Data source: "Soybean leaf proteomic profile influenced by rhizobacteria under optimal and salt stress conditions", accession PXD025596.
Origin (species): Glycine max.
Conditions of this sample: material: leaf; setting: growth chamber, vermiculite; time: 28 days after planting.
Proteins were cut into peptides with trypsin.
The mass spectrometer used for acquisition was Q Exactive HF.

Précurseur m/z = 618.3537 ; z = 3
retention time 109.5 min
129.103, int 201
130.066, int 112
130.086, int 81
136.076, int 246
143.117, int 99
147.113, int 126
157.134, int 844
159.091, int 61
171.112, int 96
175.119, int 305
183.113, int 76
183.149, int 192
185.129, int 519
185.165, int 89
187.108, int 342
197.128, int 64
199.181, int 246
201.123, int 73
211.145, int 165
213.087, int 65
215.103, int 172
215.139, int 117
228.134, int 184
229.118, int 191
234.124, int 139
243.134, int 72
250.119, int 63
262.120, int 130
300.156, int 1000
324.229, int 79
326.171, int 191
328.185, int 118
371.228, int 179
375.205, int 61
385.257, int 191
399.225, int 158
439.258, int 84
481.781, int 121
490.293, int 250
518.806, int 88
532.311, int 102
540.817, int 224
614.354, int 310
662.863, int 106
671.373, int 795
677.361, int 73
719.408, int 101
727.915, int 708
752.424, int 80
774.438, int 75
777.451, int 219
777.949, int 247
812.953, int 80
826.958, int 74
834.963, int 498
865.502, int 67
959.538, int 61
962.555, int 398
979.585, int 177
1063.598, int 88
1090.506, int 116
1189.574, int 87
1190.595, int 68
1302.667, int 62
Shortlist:
  ALDVLNFTPLNNRPIR [99%]
Modified residues: none
Formula: C83H137N25O23
Bonds covered: 9 of 15
Labelled peaks:
175.12: y1
385.26: y3
979.59: y8
490.29: y8²⁺
540.82: y9²⁺
614.35: y10²⁺
671.37: y11²⁺
727.92: y12²⁺
777.45: y13²⁺
834.96: y14²⁺
185.13: b2
300.16: b3
399.23: b4
752.42: y6-NH3
865.50: y7-NH3
962.56: y8-NH3
481.78: y8-NH3²⁺
1063.60: y9-NH3
662.86: y11-NH3²⁺
719.41: y12-NH3²⁺
157.13: a2
371.23: a4
183.15: internal-PL-CO
187.11: internal-DV-CO
201.12: internal-LD-CO
211.15: internal-PL
215.10: internal-DV
228.13: internal-LN
229.12: internal-LD
234.12: internal-NF-CO
262.12: internal-NF
328.19: internal-LDV
375.21: internal-LNF
777.95: y13²⁺ 13C